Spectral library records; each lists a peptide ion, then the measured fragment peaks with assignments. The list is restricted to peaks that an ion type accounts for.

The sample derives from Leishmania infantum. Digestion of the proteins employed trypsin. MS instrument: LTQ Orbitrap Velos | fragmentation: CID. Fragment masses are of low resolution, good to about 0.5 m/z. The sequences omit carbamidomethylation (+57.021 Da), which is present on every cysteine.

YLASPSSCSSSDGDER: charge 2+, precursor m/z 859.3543
304.26 Th / 9.6 [y2]
435.32 Th / 13.2 [b4]
476.21 Th / 11.2 [y4]
591.20 Th / 11.3 [y5]
642.49 Th / 68.3 [y12++]
678.28 Th / 11.2 [y6]
686.00 Th / 55.0 [y13++]
721.43 Th / 31.1 [y14++]
765.43 Th / 12.7 [y7]
850.25 Th / 43.0 [precursor-H2O++]
1099.47 Th / 16.5 [y10]
1186.43 Th / 9.6 [y11]
1283.51 Th / 100.0 [y12]
1284.62 Th / 66.2 [y12 isotope]
1370.59 Th / 37.3 [y13]
1371.58 Th / 28.4 [y13 isotope]
1414.62 Th / 25.2 [b14]
1441.62 Th / 12.1 [y14]
1442.63 Th / 9.2 [y14 isotope]
Probability correct: 99%

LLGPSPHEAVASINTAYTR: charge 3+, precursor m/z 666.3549
227.25 Th / 11.6 [b2]
439.34 Th / 26.1 [y3]
510.31 Th / 24.8 [y4]
536.86 Th / 34.9 [b11++]
580.47 Th / 28.8 [b12++]
611.33 Th / 27.1 [y5]
636.77 Th / 62.4 [b13++]
648.51 Th / 58.1 [y12++]
693.85 Th / 17.7 [b14++]
725.45 Th / 63.5 [y6]
726.48 Th / 31.8 [y6 isotope]
780.17 Th / 41.4 [b16++]
838.64 Th / 17.0 [y7]
886.29 Th / 100.0 [y17++]
925.57 Th / 13.9 [y8]
Probability correct: 99%

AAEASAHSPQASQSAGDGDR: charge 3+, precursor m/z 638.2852
347.24 Th / 11.5 [y3]
462.28 Th / 12.2 [y4]
475.87 Th / 28.3 [b10++]
511.40 Th / 50.6 [b11++]
519.23 Th / 100.0 [y5]
520.21 Th / 22.5 [y5 isotope]
554.92 Th / 39.4 [b12++]
590.30 Th / 64.2 [y6]
591.13 Th / 29.4 [y6 isotope]
618.92 Th / 95.9 [b13++]
620.38 Th / 77.3 [b7-H2O]
621.38 Th / 35.5 [b7-H2O isotope]
662.59 Th / 81.9 [b14++]
677.37 Th / 84.0 [y7]
678.35 Th / 26.7 [y7 isotope]
698.05 Th / 85.9 [b15++]
726.53 Th / 17.9 [b16++]
783.96 Th / 14.7 [b17++]
805.48 Th / 22.7 [y8]
806.48 Th / 7.3 [y8 isotope]
812.71 Th / 16.1 [b18++ or y17-H2O++]
821.62 Th / 11.5 [y17++]
870.17 Th / 13.9 [b19++]
892.61 Th / 24.3 [y9]
893.52 Th / 7.8 [y9 isotope]
950.53 Th / 8.0 [b10]
963.57 Th / 10.2 [y10]
1021.54 Th / 13.8 [b11]
1022.58 Th / 7.4 [b11 isotope]
Probability correct: 99%

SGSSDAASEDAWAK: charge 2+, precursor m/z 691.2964
404.33 Th / 5.7 [y3]
416.13 Th / 15.4 [b5-H2O]
434.24 Th / 10.2 [b5]
487.11 Th / 15.2 [b6-H2O]
488.19 Th / 5.4 [b6-H2O isotope]
505.22 Th / 8.6 [b6]
558.16 Th / 18.6 [b7-H2O]
559.05 Th / 5.9 [b7-H2O isotope]
576.17 Th / 20.4 [b7]
590.34 Th / 13.2 [y5]
591.42 Th / 4.0 [y5 isotope]
645.29 Th / 6.0 [b8-H2O]
663.27 Th / 6.5 [b8]
682.49 Th / 100.0 [precursor-H2O++]
719.35 Th / 12.8 [y6]
720.39 Th / 6.7 [y6 isotope]
788.45 Th / 3.8 [y7-H2O]
806.42 Th / 79.9 [y7]
807.38 Th / 30.1 [y7 isotope]
877.46 Th / 55.0 [y8]
878.47 Th / 19.9 [y8 isotope]
948.45 Th / 31.9 [y9]
949.48 Th / 19.5 [y9 isotope]
978.47 Th / 8.0 [b11]
1063.55 Th / 9.1 [y10]
1146.49 Th / 4.9 [b12-H2O]
1150.53 Th / 6.7 [y11]
1151.56 Th / 4.2 [y11 isotope]
1164.50 Th / 8.1 [b12]
1165.53 Th / 4.0 [b12 isotope]
1235.42 Th / 7.4 [b13]
Probability correct: 99%